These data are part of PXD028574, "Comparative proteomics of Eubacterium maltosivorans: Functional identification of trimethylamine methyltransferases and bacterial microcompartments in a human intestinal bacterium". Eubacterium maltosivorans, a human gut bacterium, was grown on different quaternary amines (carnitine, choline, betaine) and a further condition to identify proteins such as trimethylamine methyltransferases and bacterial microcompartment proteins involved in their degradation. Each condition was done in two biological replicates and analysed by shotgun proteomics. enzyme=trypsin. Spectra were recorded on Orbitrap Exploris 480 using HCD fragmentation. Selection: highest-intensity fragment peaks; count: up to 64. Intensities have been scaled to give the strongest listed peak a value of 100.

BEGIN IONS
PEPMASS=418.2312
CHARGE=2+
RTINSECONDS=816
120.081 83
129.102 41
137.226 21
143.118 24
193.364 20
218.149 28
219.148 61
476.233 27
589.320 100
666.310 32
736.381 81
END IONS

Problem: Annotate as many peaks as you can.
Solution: y2 (218.149), y4 (476.233), y5 (589.320), y6 (736.381), y1-H2O (129.102), a2 (219.148), F immonium (120.081)

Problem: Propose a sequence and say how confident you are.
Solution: VFLEEAK [near certain]